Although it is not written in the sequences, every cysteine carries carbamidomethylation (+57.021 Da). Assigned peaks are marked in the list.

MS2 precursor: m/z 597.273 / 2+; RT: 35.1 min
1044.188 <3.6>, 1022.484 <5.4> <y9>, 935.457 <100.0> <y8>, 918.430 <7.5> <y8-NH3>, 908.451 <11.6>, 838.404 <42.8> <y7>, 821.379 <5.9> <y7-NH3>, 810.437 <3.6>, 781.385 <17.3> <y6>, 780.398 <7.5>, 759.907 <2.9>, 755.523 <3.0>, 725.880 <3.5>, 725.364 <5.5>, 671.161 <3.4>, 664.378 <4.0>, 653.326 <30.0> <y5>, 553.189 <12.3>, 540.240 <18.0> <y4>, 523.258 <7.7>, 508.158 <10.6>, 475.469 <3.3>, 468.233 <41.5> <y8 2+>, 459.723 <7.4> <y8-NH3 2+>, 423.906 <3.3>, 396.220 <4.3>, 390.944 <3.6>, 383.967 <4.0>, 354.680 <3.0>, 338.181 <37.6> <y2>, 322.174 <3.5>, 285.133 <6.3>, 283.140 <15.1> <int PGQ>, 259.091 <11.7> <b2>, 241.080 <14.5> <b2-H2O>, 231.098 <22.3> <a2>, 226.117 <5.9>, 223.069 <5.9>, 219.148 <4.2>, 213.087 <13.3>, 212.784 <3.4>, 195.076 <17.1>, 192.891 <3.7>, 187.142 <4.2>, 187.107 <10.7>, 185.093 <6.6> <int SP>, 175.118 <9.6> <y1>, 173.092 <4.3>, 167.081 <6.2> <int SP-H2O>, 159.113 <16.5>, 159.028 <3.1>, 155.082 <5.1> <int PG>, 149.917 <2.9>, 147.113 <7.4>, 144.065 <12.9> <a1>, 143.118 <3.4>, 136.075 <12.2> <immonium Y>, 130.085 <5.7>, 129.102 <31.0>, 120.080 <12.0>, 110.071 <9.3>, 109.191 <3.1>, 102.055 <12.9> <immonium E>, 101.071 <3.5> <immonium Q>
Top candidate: (ac)-ESPGQLSDYR [very high, 99%]
Mods: acetylation on the N-terminus
Calculated mass: 1192.5360 Da
Bond coverage: 8 of 9

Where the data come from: Species: Homo sapiens. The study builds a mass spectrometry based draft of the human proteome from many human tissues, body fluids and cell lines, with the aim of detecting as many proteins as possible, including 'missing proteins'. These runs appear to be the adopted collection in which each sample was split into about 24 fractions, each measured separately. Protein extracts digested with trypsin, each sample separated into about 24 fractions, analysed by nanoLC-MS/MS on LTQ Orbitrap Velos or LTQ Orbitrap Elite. enzyme=trypsin. For these spectra the fragmentation method was HCD.